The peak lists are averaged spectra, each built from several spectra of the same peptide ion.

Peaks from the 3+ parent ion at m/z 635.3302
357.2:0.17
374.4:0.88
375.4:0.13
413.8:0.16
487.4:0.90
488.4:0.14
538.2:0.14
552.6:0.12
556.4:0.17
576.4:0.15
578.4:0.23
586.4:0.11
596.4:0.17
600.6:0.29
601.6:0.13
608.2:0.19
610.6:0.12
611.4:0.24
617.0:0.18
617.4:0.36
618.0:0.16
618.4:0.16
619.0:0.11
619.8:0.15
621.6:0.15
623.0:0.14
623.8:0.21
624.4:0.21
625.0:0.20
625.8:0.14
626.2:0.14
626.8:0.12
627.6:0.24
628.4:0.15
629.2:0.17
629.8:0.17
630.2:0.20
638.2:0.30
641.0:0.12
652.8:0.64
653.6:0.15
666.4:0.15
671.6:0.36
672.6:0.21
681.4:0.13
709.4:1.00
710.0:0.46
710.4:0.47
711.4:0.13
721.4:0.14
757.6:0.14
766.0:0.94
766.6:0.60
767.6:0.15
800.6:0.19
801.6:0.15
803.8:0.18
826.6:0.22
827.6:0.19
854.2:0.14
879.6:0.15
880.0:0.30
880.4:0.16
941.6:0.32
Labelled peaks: 374.4 is y3+, 375.4 is y3+ isotope, 413.8 is b8++, 487.4 is y4+, 488.4 is y4+ isotope, 556.4 is b5+, 600.6 is y5+, 601.6 is y5+ isotope, 617.4 is b11++, 652.8 is b12++, 671.6 is y6+, 709.4 is b13++, 766.0 is b14++, 800.6 is y7+, 803.8 is y14++, 826.6 is b8+, 879.6 is b16++, 941.6 is b9+
Candidate sequences:
1. AQVEQQAADYEALLNLK 99%
Elemental formula: C83H134N22O29 | Matched intensity: 45% | Bond coverage: 10 of 16 | Residues whose order the peaks leave open: A1-V3, E4-Q5, Q6-A8, N15-L16

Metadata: The biological material was derived from Danio rerio. MS/MS fragmentation: CID. Fragment masses are of low resolution, good to about 0.5 m/z.